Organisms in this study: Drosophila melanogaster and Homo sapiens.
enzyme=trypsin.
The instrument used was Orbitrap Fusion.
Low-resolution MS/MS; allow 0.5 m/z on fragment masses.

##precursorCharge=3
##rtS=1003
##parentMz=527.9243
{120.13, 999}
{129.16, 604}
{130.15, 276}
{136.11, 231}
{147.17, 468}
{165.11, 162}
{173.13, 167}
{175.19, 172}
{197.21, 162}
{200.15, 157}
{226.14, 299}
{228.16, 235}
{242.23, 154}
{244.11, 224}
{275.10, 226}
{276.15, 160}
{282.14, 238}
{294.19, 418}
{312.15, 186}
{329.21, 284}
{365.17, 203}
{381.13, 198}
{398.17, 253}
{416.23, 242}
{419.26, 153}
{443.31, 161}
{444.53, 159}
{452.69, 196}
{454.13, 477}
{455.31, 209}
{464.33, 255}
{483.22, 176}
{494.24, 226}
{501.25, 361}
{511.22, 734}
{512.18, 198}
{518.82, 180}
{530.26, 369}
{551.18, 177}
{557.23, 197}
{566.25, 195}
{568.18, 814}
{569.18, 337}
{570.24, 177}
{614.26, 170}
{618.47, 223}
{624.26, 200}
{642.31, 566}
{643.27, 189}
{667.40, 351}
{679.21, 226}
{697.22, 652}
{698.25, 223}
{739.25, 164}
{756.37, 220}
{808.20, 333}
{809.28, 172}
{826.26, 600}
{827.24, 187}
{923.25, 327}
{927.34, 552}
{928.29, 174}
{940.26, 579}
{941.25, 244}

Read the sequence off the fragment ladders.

The precursor is at m/z 527.9243, its charge is 3+, and its neutral mass is 1580.751 Da.

Reading the y ions from the C-terminus, with water plus a proton (19.018) as the start:
y1 147.17: +128.15 = K/Q
y2 294.19: +147.02 = F
y3 454.13: +159.94 = C(+57.02)
y4 568.18: +114.05 = N
y5 697.22: +129.04 = E
y6 826.26: +129.04 = E
y7 940.26: +114.00 = N
MH+ exceeds the last y ion by 641.50, corresponding to an open gap

b fragments, read from the N-terminus, starting with one proton (1.007):
b2 200.15: +199.14 = a gap that could be A + K/Q
b3 329.21: +129.06 = E
b4 416.23: +87.02 = S
b6 642.31: +226.08 = a gap that could be E + P, or L/I + L/I
b7 756.37: +114.06 = N

Reading, N- to C-terminus: [199.14 Da]ES[226.08 Da]NEENC(cam)F(K/Q) (unresolved stretches are given as masses).

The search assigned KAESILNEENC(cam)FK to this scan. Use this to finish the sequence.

KA weighs 199.132, for the gap of 199.14.
IL weighs 226.168, for the gap of 226.08.
Calculated mass 1580.750 Da; observed 1580.751 Da.

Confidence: 99%
Fragment assignments: 120.13 imm. F | 147.17 y1 | 165.11 b3(2+) | 200.15 b2 | 294.19 y2 | 329.21 b3 | 398.17 b4-18 | 416.23 b4 | 443.31 b8(2+) | 454.13 y3 | 511.22 b5-18 | 551.18 y4-17 | 568.18 y4 | 569.18 y4 M+1 | 624.26 b6-18 | 642.31 b6 | 643.27 b6 M+1 | 679.21 y5-18 | 697.22 y5 | 698.25 y5 M+1 | 756.37 b7 | 826.26 y6 | 827.24 y6 M+1 | 940.26 y7 | 941.25 y7 M+1